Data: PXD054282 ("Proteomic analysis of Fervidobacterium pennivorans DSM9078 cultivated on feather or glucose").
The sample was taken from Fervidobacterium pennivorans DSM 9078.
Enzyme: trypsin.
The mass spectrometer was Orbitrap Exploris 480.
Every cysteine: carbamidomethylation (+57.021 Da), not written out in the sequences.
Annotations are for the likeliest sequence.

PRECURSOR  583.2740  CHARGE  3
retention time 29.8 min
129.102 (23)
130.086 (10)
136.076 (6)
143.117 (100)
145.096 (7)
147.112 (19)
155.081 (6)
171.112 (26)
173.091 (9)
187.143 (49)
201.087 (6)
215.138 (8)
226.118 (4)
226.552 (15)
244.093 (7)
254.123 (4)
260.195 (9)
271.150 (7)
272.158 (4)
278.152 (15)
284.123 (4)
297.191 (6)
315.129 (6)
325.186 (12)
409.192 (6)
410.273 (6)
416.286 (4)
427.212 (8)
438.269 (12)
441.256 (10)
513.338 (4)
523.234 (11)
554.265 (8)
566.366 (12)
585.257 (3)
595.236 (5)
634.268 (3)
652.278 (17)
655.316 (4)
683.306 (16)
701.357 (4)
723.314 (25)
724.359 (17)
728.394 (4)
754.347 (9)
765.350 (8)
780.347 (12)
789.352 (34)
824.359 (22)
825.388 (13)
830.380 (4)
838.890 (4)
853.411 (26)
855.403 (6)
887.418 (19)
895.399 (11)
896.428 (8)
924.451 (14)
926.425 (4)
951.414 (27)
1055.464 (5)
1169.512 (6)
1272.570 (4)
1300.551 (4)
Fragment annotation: y1-H2O at 129.102, y1-NH3 at 130.086, a2 at 143.117, int(AT-CO) at 145.096, y1 at 147.112, int(PG) at 155.081, b2 at 171.112, int(AT) at 173.091, int(EA) at 201.087, int(EN) at 244.093, int(NR) at 271.150, y2 at 278.152, int(PGE) at 284.123, int(AEN) at 315.129, y3 at 409.192, b8++ at 427.212, b4 at 441.256, y4 at 523.234, y5-H2O at 634.268, y5 at 652.278, y6 at 723.314, y14-H2O++ at 780.347, y14++ at 789.352, y7 at 824.359, y15-NH3++ at 830.380, y15++ at 838.890, b8 at 853.411, y8 at 895.399, b9 at 924.451
Candidate: AVNRPGEEATAENMMK (firm, 99%)
Modified residues: none | Mass error: -1.6 ppm | Share of listed intensity explained: 58% | Bond coverage: 11 of 15 | Protein match: Carbamate kinase (Ferpe_2062, H9UF15) | Peptide ends: one end was not made by the enzyme